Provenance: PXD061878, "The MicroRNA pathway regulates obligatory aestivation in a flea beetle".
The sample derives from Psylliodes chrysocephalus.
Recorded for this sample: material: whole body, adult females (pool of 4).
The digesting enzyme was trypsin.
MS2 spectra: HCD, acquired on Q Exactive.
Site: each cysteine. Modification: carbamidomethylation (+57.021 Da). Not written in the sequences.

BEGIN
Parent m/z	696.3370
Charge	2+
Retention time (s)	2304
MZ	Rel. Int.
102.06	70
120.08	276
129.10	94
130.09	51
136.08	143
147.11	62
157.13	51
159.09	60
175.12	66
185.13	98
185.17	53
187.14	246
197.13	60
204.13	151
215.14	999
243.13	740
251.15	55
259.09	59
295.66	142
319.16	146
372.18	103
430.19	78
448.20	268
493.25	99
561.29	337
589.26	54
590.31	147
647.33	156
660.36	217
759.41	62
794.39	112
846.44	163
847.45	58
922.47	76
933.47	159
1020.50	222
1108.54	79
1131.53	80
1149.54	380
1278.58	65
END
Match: LEESSWVIEDGK
Reliability: 99%
Modifications: none
Monoisotopic mass: 1390.6616 Da
Bond coverage: 11 of 11
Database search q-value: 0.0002
Protein's organism: Psylliodes chrysocephalus
Observed mass: 1390.659 Da
Residues whose order the peaks leave open: none
Peak assignments:
m/z 102.06: imm E
m/z 129.10: y1-H2O
m/z 130.09: y1-NH3
m/z 147.11: y1
m/z 159.09: imm W
m/z 204.13: y2
m/z 215.14: a2
m/z 243.13: b2
m/z 259.09: int. EE
m/z 319.16: y3
m/z 372.18: b3
m/z 430.19: y4-H2O
m/z 448.20: y4
m/z 561.29: y5
m/z 660.36: y6
m/z 846.44: y7
m/z 933.47: y8
m/z 1020.50: y9
m/z 1131.53: y10-H2O
m/z 1149.54: y10
m/z 1278.58: y11